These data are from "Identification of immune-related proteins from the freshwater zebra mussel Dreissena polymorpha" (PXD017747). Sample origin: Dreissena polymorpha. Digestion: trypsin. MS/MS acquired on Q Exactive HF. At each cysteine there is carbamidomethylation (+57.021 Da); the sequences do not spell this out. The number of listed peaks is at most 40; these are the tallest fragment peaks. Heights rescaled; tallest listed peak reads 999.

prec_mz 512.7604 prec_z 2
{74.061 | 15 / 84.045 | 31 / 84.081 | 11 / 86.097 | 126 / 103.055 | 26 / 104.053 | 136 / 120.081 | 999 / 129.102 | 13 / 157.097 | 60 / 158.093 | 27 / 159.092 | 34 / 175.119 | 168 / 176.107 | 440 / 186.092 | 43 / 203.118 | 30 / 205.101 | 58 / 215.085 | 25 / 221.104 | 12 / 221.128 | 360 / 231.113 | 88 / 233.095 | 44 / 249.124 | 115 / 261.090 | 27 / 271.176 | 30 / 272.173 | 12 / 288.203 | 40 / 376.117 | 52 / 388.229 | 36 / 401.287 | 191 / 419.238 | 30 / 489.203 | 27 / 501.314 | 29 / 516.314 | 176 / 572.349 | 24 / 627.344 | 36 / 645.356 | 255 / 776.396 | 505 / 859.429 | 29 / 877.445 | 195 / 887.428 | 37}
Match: FTMEDLIR (high)
Mods: none
Formula: C45H73N11O14S
Error: +0.3 ppm
Matched intensity: 82%
Bond coverage: 7 of 7
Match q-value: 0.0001
Residues the ladder does not order: none
Peak assignments:
175.119: y1
288.203: y2
401.287: y3
516.314: y4
645.356: y5
776.396: y6
877.445: y7
249.124: b2
158.093: y1-NH3
271.176: y2-NH3
627.344: y5-H2O
859.429: y7-H2O
231.113: b2-H2O
221.128: a2
205.101: internal TM-CO
215.085: internal TM-H2O
233.095: internal TM
261.090: internal ME
376.117: internal MED
489.203: internal MEDL
74.061: imm. T
84.045: imm. E-H2O
86.097: imm. L/I
104.053: imm. M
120.081: imm. F